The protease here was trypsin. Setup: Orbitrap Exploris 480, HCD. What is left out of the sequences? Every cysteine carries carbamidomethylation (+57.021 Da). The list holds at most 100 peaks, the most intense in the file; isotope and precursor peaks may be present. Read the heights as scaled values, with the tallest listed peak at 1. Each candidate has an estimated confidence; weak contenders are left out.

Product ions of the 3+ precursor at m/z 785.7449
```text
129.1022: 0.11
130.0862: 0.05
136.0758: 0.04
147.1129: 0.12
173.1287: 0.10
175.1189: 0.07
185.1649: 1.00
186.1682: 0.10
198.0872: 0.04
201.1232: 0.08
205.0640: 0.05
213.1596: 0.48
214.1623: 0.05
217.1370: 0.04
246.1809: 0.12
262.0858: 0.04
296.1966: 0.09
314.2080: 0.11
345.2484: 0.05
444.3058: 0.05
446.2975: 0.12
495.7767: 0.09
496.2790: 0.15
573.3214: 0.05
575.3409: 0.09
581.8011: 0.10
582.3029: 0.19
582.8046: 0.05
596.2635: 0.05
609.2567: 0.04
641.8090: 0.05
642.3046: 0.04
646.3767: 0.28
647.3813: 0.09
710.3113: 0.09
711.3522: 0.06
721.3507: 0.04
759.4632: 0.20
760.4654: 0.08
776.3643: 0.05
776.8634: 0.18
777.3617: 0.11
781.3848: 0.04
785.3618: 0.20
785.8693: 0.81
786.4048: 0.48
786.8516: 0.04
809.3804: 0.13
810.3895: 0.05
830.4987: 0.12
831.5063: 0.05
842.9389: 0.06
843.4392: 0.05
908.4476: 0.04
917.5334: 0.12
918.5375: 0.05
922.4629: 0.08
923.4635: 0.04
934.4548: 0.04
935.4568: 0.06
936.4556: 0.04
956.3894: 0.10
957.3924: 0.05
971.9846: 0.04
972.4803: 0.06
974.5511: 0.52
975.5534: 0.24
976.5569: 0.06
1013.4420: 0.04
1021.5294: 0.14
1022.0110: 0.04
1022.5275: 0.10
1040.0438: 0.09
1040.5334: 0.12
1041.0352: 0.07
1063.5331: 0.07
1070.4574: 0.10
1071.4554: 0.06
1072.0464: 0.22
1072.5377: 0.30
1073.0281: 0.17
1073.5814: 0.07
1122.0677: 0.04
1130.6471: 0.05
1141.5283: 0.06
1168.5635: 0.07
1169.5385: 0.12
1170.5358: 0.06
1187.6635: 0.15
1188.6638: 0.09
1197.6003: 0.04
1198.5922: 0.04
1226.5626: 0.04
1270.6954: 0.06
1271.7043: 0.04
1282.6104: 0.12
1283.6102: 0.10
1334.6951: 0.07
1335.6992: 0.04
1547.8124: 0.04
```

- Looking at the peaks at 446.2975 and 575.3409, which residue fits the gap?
  For a gap of 129.0434, the match is glutamate (E), with residue mass 129.0426.

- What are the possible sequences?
  - IVTVEEHNVM(ox)GGVGSAIAETVVK (0.99)

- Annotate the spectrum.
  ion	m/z
y1	147.1129
y2	246.1809
y3	345.2484
y3++	173.1287
y4	446.2975
y5	575.3409
y6	646.3767
y7	759.4632
y8	830.4987
y9	917.5334
y10	974.5511
y12	1130.6471
y13	1187.6635
y14	1334.6951
y16	1547.8124
y17++	842.9389
y19++	971.9846
y21++	1072.0464
b2	213.1596
b3	314.2080
b8	922.4629
b9	1021.5294
b10	1168.5635
b12	1282.6104
b12++	641.8090
y1-H2O	129.1022
y1-NH3	130.0862
y14-CH4SO	1270.6954
y21-CH4SO++	1040.0438
y21-NH3++	1063.5331
b3-H2O	296.1966
a2	185.1649
int VT	201.1232
int M(ox)G	205.0640
int M(ox)GG	262.0858
a2 isotope	186.1682
b2 isotope	214.1623
b12++ isotope	642.3046
y6 isotope	647.3813
y7 isotope	760.4654
y8 isotope	831.5063
y17++ isotope	843.4392
y9 isotope	918.5375
b8 isotope	923.4635
y19++ isotope	972.4803
y10 isotope	975.5534
y10 2nd isotope	976.5569
b9 isotope	1022.5275
y13 isotope	1188.6638
y14-CH4SO isotope	1271.7043
b12 isotope	1283.6102
y14 isotope	1335.6992